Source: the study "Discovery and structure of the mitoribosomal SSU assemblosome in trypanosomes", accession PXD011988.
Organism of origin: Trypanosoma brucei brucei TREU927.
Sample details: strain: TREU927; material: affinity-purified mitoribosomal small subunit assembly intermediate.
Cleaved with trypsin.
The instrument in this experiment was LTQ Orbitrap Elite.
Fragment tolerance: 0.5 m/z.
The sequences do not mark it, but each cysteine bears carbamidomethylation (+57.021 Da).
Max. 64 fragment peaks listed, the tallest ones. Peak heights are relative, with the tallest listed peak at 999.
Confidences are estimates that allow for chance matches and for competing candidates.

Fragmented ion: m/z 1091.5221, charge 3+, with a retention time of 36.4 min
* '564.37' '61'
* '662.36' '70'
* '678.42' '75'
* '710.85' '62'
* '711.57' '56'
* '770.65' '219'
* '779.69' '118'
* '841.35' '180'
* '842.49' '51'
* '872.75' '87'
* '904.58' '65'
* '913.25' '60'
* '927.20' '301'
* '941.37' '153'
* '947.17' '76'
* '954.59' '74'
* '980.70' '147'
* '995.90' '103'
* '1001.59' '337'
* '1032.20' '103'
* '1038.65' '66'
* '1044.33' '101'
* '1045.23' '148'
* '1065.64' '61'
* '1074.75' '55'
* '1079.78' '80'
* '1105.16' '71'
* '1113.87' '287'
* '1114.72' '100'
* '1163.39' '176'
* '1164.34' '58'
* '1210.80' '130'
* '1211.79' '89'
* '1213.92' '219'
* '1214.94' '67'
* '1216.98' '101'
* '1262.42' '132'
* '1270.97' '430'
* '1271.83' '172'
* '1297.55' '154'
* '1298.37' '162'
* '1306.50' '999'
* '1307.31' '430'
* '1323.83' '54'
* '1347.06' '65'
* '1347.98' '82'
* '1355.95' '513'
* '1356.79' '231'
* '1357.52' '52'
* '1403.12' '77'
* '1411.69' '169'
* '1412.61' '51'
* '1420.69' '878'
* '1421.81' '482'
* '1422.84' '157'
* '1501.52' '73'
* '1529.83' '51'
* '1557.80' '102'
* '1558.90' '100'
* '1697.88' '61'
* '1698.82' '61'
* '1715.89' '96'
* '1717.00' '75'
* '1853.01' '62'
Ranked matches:
1. AAEYQVANTVHESESVHPIQQLYNSGGTSR [0.99]
Theoretical neutral mass: 3271.5494 Da
Bond coverage: 19 of 29
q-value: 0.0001
Protein: Uncharacterized protein (30M24.380, Q586P5)
Location: 174-203
Organism: Trypanosoma brucei
Neutral mass: 3271.544 Da
Marked peaks: 564.37 [y6], 678.42 [y7], 841.35 [y8], 954.59 [y9], 1210.80 [y11], 1323.83 [y12], 1420.69 [y13], 710.85 [y13++], 1557.80 [y14], 779.69 [y14++], 872.75 [y16++], 980.70 [y18++], 1045.23 [y19++], 1113.87 [y20++], 1163.39 [y21++], 1213.92 [y22++], 1270.97 [y23++], 1306.50 [y24++], 1355.95 [y25++], 1001.59 [y27+++], 1044.33 [y28+++], 1529.83 [b14], 1715.89 [b16], 1853.01 [b17], 927.20 [b17++], 1032.20 [b19++], 1216.98 [b22++], 1298.37 [b23++], 1697.88 [b16-H2O], 842.49 [y8 13C], 1211.79 [y11 13C], 1421.81 [y13 13C], 1558.90 [y14 13C], 1698.82 [b16-H2O 13C], 1717.00 [b16 13C]